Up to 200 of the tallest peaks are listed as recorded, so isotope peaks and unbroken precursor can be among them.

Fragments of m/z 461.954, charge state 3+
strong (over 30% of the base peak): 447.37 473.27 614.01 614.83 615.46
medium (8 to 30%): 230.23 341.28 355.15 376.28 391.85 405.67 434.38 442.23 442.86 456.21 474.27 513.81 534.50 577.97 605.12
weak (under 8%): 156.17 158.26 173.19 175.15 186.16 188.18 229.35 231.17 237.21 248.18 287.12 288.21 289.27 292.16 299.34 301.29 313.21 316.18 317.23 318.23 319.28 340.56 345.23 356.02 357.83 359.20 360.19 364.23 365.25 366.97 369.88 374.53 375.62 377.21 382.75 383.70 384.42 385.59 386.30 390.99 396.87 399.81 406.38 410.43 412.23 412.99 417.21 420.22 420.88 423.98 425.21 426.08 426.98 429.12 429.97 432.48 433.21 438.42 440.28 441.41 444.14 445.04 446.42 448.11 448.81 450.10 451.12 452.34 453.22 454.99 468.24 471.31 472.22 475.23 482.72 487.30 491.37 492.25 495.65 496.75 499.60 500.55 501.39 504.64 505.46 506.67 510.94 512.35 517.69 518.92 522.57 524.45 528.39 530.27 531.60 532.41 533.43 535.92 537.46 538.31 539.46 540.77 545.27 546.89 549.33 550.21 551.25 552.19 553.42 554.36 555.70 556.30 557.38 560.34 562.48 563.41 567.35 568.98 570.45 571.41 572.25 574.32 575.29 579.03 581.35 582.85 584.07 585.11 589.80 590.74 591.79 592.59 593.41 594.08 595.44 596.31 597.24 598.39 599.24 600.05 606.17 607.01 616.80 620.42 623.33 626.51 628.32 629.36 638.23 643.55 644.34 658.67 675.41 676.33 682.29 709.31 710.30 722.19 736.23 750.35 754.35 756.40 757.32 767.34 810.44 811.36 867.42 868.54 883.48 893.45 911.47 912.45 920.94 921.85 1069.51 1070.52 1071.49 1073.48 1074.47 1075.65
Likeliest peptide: (tmt)-RSTHVTPK(tmt), probability 0.85; or (tmt)-RSHTVTPK(tmt), probability 0.05
The order of two neighbouring residues is in doubt.
Mods: a TMT 6/10/11-plex tag on the N-terminus and a TMT 6/10/11-plex tag on K8
Molecular formula: C55[13C]8H108N16[15N]2O16
Share of listed intensity explained: 15%
Bonds covered: 1 of 7
From protein: Dynein axonemal heavy chain 5 (DNAH5, Q8TE73)
Location: 3169-3176
Measured neutral mass: 1382.840 Da
Order taken from the database: R1-P7
What each peak is, taking the likeliest candidate:
376.28 → y1+
377.21 → y1+ iso1
405.67 → y5++ or b5++
447.37 → b6-H2O++ or y6-H2O++
473.27 → y2+ or b2+

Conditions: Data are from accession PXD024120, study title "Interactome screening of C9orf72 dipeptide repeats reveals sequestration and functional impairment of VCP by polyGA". Species: Homo sapiens. Experimental condition: strain: HEK293T; material: cells; extract: streptavidin pull-down of biotinylated proteins; mixed conditions: BioID2 alone, BioID2-polyGP, -polyGA, -polyPA, -polyGR, -polyPR, pools. The enzyme used for digestion was trypsin. The peptide ions were fragmented by CID; the mass spectrometer was Orbitrap Fusion Lumos. Fragment masses are of low resolution, good to about 0.5 m/z.